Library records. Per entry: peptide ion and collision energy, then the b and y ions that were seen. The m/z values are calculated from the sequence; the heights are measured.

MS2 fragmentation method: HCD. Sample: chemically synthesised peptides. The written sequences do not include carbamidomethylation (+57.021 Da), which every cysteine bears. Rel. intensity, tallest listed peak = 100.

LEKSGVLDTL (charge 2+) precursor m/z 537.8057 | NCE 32
132.102: 56 "y1+"
233.150: 100 "y2+"
243.134: 40 "b2+"
258.145: 7 "b5++"
307.679: 1 "b6++"
348.177: 7 "y3+"
364.221: 2 "b7++"
371.229: 10 "b3+"
421.735: 17 "b8++"
458.261: 14 "b4+"
461.261: 2 "y4+"
515.282: 9 "b5+"
614.351: 59 "b6+"
617.350: 1 "y6+"
704.383: 3 "y7+"
727.435: 33 "b7+"
832.477: 49 "y8+"
842.462: 63 "b8+"
943.509: 28 "b9+"
961.520: 22 "y9+"

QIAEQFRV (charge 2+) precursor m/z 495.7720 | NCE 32
118.086: 2 "y1+"
242.150: 5 "b2+"
274.187: 9 "y2+"
313.187: 2 "b3+"
421.256: 18 "y3+"
437.233: 29 "b7++"
549.314: 37 "y4+"
678.357: 28 "y5+"
749.394: 100 "y6+"
862.478: 7 "y7+"

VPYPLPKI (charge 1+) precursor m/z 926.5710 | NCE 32
197.128: 16 "b2+"
260.197: 9 "y2+"
357.250: 100 "y3+"
360.192: 14 "b3+"
457.245: 23 "b4+"
470.334: 4 "y4+"
567.386: 50 "y5+"
570.329: 27 "b5+"
730.450: 12 "y6+"
795.476: 4 "b7+"
827.503: 17 "y7+"